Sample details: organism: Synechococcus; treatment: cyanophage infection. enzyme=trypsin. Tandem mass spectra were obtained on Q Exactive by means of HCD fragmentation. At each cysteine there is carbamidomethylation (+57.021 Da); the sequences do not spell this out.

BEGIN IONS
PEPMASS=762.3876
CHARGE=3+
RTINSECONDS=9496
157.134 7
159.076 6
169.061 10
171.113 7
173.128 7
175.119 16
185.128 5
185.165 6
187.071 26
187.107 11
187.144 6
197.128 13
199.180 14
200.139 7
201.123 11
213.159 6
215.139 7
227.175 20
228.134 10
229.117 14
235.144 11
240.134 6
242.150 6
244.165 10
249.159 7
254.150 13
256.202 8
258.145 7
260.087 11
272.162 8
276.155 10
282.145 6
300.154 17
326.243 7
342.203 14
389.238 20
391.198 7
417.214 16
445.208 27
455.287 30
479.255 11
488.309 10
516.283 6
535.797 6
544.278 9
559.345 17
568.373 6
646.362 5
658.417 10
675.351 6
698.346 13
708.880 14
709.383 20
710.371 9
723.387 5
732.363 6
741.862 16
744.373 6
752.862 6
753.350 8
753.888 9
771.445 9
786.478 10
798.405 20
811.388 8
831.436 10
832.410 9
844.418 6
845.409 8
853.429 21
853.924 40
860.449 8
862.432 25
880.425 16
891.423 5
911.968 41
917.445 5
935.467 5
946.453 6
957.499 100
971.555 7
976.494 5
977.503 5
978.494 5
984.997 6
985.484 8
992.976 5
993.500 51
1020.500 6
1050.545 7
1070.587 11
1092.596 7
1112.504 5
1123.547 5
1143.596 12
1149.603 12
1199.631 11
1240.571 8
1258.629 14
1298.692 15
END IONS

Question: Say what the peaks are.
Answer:
- a2+, 159.076
- b2-H2O+, 169.061
- b2+, 187.071
- y2-H2O+, 258.145
- a3+, 272.162
- y2+, 276.155
- b3-H2O+, 282.145
- b3+, 300.154
- int VLE, 342.203
- y3+, 389.238
- int YVQ, 391.198
- b4-H2O+, 445.208
- y4+, 488.309
- b5-H2O+, 544.278
- y5+, 559.345
- y6+, 658.417
- y13++, 698.346
- y14++, 741.862
- y7+, 786.478
- y15++, 798.405
- y16-H2O++, 853.429
- y16-NH3++, 853.924
- y16++, 862.432
- y17++, 911.968
- y9+, 971.555
- y18-NH3++, 984.997
- y18++, 993.500
- y11+, 1143.596
- y12+, 1258.629

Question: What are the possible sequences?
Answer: EGIYVQLSHN[+0.9840]GDGQQVAVLEK
How sure: 0.99